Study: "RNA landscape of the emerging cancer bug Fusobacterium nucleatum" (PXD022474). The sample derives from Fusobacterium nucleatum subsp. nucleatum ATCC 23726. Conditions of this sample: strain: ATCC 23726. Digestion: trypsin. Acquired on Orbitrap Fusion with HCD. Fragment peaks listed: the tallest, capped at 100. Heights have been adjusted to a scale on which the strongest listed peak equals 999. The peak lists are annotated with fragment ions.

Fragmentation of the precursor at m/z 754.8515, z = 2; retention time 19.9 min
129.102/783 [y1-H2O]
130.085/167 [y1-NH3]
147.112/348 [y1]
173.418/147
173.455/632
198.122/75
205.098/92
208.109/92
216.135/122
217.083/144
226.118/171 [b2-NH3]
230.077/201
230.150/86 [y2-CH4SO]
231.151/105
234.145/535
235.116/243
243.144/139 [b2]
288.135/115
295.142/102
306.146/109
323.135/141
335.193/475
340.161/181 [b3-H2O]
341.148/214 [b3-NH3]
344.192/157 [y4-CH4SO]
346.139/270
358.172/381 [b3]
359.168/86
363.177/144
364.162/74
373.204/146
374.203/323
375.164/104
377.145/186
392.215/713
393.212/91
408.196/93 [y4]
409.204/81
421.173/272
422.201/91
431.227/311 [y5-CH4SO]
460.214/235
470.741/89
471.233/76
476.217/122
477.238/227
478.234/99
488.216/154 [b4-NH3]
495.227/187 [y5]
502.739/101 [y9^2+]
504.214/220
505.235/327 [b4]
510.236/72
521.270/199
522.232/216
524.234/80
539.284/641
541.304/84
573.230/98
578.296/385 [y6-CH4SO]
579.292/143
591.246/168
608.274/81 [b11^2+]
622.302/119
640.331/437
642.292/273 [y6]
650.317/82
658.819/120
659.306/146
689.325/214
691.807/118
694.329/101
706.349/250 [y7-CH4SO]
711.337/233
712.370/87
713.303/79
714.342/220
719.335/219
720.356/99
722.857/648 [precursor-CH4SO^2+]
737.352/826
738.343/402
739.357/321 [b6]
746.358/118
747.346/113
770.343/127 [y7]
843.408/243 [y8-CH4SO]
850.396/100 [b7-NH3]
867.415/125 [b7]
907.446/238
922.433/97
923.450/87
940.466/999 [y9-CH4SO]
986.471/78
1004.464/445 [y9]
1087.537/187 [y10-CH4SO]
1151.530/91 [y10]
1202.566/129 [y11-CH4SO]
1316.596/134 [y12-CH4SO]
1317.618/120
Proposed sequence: KNDFPHQFSGGM[Oxidation]K
Probability correct: 99%
Runners-up: none found
Modifications: oxidation on M12 | Error: +0.4 ppm | Cleavages seen: 9 of 12 | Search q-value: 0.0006 | Order taken from the database: K1-N2, P5-H6